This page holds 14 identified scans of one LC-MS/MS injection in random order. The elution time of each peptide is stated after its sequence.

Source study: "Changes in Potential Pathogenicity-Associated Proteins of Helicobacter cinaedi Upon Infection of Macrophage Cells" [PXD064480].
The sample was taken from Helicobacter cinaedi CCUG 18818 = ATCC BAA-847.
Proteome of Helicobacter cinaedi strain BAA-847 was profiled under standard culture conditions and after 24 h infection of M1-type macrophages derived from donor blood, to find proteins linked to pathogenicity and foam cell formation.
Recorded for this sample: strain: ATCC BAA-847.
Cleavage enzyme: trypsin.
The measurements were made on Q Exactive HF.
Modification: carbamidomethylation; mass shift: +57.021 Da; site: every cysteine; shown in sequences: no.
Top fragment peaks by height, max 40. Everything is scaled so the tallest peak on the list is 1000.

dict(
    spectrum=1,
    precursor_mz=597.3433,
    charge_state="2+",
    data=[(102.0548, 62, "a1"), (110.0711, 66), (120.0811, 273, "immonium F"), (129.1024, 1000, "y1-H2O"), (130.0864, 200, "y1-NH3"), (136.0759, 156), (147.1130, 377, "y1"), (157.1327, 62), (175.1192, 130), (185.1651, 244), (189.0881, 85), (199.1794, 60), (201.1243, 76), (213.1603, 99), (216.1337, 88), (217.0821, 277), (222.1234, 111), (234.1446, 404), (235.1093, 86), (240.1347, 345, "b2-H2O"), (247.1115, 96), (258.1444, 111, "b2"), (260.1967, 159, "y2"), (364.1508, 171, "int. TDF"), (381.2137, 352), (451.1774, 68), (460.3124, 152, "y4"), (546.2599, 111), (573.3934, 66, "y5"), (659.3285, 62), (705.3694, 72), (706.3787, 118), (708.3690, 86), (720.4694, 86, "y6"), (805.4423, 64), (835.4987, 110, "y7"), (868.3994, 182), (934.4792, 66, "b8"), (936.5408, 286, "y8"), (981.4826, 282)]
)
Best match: EKTDFISIIK
Confidence: 99%
Close rivals: -
Retention time: 78.4 min

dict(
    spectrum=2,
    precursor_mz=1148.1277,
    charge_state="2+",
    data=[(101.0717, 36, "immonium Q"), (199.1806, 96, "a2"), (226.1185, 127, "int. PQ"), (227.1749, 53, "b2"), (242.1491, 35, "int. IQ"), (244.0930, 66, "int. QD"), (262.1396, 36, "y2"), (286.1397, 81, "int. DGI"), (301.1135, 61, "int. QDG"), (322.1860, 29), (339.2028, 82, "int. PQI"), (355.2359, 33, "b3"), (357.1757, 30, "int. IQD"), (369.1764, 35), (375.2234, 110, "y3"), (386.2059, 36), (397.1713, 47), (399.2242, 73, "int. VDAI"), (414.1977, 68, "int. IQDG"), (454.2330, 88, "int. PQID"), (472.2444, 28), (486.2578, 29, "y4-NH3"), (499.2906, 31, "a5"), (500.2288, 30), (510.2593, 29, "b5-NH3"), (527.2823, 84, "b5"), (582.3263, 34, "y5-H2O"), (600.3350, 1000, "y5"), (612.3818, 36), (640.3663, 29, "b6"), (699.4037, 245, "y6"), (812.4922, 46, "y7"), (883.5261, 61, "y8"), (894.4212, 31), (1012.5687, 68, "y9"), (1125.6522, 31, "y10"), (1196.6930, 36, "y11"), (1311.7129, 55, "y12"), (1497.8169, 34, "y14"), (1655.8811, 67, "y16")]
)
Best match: LIQDGIGTSVDAIEAIVPQIDK
Confidence: 99%
Close rivals: -
Retention time: 121.2 min

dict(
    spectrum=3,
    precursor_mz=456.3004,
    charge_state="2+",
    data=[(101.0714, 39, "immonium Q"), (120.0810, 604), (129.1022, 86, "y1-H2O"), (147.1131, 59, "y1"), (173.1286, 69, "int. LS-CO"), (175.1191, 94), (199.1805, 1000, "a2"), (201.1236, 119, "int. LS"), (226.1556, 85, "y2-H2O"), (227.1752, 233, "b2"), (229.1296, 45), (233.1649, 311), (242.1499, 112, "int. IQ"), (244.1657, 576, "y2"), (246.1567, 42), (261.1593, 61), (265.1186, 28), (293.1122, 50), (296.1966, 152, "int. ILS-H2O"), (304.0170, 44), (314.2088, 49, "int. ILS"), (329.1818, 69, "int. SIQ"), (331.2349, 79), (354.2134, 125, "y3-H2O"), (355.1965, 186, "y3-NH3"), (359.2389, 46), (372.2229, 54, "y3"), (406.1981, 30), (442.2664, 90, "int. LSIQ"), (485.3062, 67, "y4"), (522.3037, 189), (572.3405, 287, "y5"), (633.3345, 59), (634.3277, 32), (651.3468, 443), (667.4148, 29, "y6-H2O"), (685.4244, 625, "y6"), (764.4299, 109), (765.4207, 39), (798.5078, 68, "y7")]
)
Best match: LILSIQPK
Confidence: 99%
Close rivals: -
Likely interfering peptide: FLEYIAR (2+, m/z 456.25): y1 = 175.1191 | y2 = 246.1567 | b2 = 261.1593 | y3 = 359.2389 | y4 = 522.3037 | y5 = 651.3468 | y6 = 764.4299
Retention time: 76.3 min

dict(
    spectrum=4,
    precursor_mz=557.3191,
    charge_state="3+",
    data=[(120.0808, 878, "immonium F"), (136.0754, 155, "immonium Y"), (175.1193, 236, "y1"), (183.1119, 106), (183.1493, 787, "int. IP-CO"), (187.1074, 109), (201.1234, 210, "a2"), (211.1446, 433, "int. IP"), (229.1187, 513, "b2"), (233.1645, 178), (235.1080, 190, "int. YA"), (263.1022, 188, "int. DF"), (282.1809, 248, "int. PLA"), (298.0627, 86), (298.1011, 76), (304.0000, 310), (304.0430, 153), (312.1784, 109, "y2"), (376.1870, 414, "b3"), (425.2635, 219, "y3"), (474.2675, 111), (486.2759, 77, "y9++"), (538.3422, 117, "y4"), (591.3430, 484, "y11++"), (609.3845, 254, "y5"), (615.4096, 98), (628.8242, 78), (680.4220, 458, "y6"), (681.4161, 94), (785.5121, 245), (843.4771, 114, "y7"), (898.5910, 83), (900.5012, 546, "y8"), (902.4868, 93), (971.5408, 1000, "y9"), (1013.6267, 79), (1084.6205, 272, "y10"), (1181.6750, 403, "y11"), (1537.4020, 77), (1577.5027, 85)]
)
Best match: IDFIPLAGYAALLHR
Confidence: 99%
Close rivals: -
Retention time: 119.2 min

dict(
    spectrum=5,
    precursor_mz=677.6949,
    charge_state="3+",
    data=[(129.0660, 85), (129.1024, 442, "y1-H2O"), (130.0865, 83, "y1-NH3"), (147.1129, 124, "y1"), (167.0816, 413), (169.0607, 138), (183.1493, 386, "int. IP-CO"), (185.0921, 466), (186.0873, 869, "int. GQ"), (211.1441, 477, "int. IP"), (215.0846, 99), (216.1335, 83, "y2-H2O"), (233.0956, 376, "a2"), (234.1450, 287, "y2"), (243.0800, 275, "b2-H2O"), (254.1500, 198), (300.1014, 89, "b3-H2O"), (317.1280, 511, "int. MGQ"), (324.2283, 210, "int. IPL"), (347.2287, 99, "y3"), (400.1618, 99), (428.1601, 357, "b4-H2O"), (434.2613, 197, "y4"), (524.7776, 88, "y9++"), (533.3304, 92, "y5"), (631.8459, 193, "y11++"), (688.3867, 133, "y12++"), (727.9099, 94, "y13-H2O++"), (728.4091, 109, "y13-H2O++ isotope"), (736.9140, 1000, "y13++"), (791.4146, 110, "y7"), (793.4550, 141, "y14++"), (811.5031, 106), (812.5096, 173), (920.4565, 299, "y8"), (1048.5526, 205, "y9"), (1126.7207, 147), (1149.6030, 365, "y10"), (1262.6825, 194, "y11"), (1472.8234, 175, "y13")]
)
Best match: EMGQIPLLTKEEEVSLSK
Confidence: 99%
Close rivals: -
Retention time: 98.9 min

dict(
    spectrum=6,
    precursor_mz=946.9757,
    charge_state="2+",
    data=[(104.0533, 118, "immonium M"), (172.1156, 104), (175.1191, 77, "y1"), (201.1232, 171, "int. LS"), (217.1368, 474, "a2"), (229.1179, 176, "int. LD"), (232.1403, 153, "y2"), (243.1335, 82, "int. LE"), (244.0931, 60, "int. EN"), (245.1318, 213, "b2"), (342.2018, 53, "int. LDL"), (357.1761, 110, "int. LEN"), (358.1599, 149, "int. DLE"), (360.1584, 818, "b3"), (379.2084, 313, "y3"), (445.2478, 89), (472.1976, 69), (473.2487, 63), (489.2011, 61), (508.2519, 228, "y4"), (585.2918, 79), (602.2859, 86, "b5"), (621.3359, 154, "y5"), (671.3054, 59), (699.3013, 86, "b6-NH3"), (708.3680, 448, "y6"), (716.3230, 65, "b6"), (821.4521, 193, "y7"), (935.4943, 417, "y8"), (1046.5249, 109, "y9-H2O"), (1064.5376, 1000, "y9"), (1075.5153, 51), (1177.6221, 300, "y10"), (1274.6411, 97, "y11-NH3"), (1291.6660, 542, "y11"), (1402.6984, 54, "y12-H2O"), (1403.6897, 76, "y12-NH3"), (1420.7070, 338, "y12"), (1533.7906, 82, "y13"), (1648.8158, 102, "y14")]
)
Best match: MLDLENIENLSLEFGR
Confidence: 99%
Close rivals: -
Retention time: 122.6 min

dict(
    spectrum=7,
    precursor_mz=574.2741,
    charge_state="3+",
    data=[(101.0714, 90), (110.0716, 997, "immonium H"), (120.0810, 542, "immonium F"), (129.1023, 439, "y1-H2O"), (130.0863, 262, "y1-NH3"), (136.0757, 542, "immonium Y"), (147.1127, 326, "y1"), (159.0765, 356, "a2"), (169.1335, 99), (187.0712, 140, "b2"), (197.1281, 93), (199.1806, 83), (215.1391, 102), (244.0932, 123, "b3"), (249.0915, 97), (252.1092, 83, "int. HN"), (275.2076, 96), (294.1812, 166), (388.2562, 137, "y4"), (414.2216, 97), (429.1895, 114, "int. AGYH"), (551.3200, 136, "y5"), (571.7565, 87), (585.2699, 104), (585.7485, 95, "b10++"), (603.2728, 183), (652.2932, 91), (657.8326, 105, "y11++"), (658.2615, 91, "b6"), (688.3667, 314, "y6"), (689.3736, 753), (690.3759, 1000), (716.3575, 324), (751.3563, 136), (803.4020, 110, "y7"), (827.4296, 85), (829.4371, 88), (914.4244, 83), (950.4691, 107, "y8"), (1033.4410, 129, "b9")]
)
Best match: DAGYHNIFDHYAGLK
Confidence: 99%
Close rivals: -
Retention time: 83.7 min

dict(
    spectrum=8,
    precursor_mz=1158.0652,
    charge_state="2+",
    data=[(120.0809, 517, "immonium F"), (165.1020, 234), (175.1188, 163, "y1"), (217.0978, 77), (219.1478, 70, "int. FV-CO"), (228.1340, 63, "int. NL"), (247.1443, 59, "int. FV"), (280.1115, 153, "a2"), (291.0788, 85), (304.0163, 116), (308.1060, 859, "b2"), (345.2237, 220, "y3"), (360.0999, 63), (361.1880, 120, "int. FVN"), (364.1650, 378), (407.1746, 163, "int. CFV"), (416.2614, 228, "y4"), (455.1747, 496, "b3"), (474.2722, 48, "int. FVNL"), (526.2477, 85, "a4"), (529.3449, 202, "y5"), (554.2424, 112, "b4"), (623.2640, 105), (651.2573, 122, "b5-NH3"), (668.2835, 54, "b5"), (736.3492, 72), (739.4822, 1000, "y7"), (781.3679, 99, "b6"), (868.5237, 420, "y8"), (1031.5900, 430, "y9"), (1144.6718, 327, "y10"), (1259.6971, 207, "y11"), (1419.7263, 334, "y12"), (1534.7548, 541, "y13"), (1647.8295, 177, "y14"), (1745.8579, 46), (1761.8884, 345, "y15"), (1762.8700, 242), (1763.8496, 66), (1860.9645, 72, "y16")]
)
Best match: FCFVNLDCDLYEPILAGLR
Confidence: 99%
Close rivals: -
Retention time: 126.0 min

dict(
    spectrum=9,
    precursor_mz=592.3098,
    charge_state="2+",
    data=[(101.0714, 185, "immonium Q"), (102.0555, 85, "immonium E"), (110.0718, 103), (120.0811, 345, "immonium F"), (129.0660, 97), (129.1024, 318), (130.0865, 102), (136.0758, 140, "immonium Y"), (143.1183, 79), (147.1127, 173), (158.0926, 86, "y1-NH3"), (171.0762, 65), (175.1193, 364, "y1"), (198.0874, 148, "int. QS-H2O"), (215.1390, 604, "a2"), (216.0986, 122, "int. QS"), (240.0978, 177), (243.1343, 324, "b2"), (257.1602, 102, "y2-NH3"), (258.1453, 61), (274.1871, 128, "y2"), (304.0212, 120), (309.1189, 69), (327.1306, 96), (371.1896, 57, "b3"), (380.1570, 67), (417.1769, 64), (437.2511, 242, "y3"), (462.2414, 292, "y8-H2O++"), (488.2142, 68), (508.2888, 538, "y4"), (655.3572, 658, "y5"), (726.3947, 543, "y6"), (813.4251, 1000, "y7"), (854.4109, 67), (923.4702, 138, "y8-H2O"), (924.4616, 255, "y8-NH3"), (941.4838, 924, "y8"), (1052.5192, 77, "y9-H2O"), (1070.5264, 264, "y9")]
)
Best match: IEQSAFAYVR
Confidence: 99%
Close rivals: -
Retention time: 70.9 min

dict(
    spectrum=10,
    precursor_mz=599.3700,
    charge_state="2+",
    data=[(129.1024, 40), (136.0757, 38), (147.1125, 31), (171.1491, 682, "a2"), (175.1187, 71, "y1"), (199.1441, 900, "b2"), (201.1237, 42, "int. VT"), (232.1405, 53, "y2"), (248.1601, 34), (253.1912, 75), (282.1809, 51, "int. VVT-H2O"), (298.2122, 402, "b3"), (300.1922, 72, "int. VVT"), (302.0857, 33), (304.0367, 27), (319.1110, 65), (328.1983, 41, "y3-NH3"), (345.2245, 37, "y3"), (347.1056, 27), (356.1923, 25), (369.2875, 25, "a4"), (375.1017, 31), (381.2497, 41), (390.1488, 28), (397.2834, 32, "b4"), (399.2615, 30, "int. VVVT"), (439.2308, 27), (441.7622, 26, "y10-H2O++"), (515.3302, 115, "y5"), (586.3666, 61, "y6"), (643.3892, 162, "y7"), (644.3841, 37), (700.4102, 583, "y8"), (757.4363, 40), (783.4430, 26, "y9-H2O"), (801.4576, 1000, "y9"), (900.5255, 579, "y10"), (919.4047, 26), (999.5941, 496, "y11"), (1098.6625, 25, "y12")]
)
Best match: VVVVTGGAGLIGR
Confidence: 99%
Close rivals: -
Retention time: 80.1 min

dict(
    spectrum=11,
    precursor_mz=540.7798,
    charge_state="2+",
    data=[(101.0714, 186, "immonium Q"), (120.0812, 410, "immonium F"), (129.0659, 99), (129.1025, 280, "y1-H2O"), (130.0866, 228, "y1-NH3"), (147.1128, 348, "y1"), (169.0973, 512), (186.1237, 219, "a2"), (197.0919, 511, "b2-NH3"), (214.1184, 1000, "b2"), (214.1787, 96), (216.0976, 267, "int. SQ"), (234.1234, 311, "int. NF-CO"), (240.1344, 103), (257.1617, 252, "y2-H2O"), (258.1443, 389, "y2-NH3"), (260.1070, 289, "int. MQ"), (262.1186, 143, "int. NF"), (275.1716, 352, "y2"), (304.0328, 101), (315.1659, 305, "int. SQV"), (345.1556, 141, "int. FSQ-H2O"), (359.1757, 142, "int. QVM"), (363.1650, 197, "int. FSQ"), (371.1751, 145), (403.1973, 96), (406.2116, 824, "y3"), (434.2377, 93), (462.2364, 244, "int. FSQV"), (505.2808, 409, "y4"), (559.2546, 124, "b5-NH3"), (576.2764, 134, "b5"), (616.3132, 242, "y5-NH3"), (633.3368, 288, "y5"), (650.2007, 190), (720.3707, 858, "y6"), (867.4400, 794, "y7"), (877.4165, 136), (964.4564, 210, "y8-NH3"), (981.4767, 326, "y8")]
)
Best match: VNFSQVMQK
Confidence: 99%
Close rivals: -
Retention time: 63.3 min

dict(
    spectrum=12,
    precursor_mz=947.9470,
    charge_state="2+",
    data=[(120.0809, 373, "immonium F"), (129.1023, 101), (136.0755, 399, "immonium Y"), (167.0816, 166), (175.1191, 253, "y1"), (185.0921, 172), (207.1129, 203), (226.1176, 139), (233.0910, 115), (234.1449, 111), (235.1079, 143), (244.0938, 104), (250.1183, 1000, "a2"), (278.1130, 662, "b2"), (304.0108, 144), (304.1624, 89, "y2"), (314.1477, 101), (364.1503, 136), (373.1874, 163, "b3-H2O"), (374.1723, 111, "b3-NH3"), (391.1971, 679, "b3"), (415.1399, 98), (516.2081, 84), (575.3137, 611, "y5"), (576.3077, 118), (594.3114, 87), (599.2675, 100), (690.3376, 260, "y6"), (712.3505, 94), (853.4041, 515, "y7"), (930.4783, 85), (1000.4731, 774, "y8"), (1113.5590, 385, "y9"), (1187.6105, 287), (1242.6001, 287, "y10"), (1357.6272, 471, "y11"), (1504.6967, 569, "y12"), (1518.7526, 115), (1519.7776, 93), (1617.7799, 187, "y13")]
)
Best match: NYLFDELFYDSAIER
Confidence: 99%
Close rivals: -
Retention time: 121.8 min

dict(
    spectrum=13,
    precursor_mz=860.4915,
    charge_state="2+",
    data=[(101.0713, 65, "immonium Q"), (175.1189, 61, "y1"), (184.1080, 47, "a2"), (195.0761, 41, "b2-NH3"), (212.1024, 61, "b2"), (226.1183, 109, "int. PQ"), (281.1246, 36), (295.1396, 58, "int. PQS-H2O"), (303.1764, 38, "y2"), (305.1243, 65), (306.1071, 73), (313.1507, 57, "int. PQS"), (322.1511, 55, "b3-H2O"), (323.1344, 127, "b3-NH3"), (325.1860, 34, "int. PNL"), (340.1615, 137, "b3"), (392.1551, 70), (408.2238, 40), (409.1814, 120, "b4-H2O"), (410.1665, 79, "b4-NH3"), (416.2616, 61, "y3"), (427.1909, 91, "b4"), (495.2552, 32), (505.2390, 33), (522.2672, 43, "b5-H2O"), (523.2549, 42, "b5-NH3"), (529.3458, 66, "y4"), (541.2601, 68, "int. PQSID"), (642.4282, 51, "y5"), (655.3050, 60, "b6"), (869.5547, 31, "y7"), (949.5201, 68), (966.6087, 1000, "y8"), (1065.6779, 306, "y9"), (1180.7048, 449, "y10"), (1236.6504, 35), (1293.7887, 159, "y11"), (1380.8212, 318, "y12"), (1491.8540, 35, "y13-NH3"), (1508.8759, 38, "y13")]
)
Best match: NPQSIDVPNLLLLQR
Confidence: 99%
Close rivals: -
Retention time: 116.1 min

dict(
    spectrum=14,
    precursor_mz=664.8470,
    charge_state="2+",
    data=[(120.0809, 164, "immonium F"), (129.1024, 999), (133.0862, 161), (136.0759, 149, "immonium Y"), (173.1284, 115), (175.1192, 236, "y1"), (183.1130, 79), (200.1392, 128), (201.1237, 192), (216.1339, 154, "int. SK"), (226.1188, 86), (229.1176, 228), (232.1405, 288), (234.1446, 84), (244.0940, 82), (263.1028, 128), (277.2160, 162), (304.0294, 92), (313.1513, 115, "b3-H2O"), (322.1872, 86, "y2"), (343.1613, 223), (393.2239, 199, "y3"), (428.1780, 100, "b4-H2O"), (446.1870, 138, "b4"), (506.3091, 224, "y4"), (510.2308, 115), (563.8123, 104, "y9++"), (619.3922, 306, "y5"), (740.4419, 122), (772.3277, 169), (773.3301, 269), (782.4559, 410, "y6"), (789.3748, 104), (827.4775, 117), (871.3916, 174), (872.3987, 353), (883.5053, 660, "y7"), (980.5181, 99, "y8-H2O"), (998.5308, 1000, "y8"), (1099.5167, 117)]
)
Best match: DSKDTYLLAFR
Confidence: 99%
Close rivals: -
Retention time: 87.6 min